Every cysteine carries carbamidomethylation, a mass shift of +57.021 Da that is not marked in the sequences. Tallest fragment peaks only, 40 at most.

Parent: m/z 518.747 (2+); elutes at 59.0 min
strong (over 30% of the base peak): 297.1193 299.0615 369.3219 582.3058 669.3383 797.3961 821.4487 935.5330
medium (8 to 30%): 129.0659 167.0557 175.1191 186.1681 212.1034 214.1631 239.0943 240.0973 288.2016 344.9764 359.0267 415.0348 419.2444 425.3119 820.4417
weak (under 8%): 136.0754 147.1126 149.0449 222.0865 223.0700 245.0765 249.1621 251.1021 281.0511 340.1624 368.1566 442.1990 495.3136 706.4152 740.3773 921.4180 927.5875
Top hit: [Gln->pyro-Glu]-QQGASYMLR
Est. probability: 0.99
Modified residues: cyclisation to pyroglutamate on the N-terminus
Calculated monoisotopic mass: 1035.4808 Da
Matched intensity: 40%
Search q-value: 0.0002
Protein: MIP05510p (CG12973, Q9VP43)
Species: Drosophila melanogaster
Neutral mass: 1035.479 Da
Ions assigned: y5 = 669.3383, b3 = 297.1193, y7 = 797.3961, y4 = 582.3058, b2 = 240.0973, y3 = 419.2444, y1 = 175.1191, y2 = 288.2016, a2 = 212.1034, Y immonium = 136.0754, b2-NH3 = 223.0700, b4 = 368.1566, y6 = 740.3773, a4 = 340.1624, b2-H2O = 222.0865

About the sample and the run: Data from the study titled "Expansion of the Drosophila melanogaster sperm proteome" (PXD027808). The sample is from Drosophila melanogaster. Sample details: strain: w1118; material: sperm from seminal vesicles; time: 7 days old; medium: cornmeal medium. Protease used: trypsin. Source instrument: Q Exactive.